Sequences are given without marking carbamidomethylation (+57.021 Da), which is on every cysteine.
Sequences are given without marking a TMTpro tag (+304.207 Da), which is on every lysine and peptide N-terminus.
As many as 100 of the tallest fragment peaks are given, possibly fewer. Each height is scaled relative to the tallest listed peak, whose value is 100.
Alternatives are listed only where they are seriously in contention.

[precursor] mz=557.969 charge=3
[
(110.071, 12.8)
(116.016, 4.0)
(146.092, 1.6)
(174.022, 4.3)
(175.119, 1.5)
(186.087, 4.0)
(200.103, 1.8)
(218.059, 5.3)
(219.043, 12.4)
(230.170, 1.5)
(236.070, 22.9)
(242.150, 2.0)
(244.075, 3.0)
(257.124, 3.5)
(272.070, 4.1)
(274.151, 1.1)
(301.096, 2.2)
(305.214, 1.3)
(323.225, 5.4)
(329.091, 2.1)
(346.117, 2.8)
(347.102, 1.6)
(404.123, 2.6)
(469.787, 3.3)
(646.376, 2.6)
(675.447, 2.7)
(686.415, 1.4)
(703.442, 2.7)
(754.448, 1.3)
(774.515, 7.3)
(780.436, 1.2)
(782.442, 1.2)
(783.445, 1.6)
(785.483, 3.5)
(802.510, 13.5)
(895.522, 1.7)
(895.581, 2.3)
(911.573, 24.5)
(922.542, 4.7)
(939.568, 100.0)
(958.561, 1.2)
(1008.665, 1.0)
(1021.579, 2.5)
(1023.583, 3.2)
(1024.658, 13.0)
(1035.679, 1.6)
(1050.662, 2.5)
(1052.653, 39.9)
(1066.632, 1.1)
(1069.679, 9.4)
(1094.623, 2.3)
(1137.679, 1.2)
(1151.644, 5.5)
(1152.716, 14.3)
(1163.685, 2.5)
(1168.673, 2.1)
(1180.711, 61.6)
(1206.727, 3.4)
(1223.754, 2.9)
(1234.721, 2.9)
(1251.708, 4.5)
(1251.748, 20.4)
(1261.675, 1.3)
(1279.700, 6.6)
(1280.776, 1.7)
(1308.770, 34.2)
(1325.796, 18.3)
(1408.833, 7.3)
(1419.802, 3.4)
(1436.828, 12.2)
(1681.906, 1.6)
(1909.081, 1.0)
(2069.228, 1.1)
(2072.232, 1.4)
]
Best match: REIVHIQAGQCG 50%; REIVHLQAGQCG 50%
These differ only by I and L, which have the same mass.
Neutral mass: 1670.885 Da
Matched peaks under the best match: b5+ 939.57, b7+ 1180.71, b6+ 1052.65, b9+ 1308.77, a5+ 911.57, y2+ 236.07, b8+ 1251.75, a7+ 1152.72, b4+ 802.51, a6+ 1024.66, immonium H 110.07, b10+ 1436.83, a10+ 1408.83, a4+ 774.52, y2-H2O+ 218.06, b5-NH3+ 922.54, int GQ 186.09, int QAG 257.12, b4-NH3+ 785.48, b10-NH3+ 1419.80, b8-NH3+ 1234.72, a8+ 1223.75, y3-H2O+ 346.12, a3+ 675.45, b3+ 703.44, b9-NH3++ 646.38, y4-NH3+ 404.12, b7-NH3+ 1163.69, int IQ 242.15, int QA 200.10, a9+ 1280.78, y3-NH3+ 347.10, b3-NH3+ 686.42, tag ion 305.21

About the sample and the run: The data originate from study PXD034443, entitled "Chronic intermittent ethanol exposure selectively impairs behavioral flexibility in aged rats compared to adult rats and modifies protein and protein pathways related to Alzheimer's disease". The sample was prepared from Rattus norvegicus. Conditions of this sample: material: hippocampus; time: aged (70 weeks old at start); tmt mix: ethanol gavage and water gavage rats; fraction: 22. The protein sample was treated with trypsin for digestion. Acquisition was done on Q Exactive HF.